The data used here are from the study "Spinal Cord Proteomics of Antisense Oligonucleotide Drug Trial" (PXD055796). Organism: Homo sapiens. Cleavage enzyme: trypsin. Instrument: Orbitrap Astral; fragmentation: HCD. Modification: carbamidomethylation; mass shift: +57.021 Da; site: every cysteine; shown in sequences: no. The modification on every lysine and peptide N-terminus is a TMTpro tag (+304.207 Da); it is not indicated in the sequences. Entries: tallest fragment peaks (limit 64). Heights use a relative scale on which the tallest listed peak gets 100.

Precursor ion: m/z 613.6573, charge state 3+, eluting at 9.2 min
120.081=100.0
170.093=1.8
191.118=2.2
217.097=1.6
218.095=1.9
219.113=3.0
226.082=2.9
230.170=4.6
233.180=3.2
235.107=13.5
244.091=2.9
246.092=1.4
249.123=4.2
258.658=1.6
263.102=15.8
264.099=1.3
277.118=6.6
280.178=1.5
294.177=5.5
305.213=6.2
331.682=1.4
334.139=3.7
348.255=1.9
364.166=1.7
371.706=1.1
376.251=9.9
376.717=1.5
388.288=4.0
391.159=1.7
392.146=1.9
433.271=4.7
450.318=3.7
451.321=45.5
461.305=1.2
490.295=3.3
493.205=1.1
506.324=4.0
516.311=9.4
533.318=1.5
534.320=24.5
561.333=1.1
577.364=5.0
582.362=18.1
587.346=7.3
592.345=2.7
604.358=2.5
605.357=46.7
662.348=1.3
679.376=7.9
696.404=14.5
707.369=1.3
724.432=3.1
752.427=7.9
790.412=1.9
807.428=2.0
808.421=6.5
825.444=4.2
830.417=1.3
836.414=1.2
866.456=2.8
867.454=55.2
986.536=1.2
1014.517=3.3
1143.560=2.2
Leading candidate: AGTAFDFENMK
ID confidence: almost certain, 99%
Calculated monoisotopic mass: 1837.9530 Da
Precursor error: -1.6 ppm
Matched intensity: 88%
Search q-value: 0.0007
Protein: Rab GDP dissociation inhibitor alpha (GDI1, P31150)
Position in protein: 425-435
Protein's organism: Homo sapiens
Neutral mass: 1837.950 Da
Peptide ends: one end was not made by the enzyme
Matched peaks: 120.081: imm. F; 191.118: internal AF-CO; 218.095: internal NM-CO; 219.113: internal AF; 226.082: internal EN-H2O; 235.107: internal FD-CO; 244.091: internal EN; 246.092: internal NM; 249.123: internal FE-CO; 263.102: internal FD; 277.118: internal FE; 305.213: tag ion; 334.139: internal AFD; 348.255: a1; 376.251: b1; 391.159: internal FEN; 392.146: internal DFE; 433.271: b2; 451.321: y1; 506.324: a3; 516.311: b3-H2O; 534.320: b3; 577.364: a4; 582.362: y2; 587.346: b4-H2O; 605.357: b4; 679.376: y3-NH3; 696.404: y3; 724.432: a5; 752.427: b5; 807.428: y4-H2O; 808.421: y4-NH3; 825.444: y4; 867.454: b6; 1014.517: b7; 1143.560: b8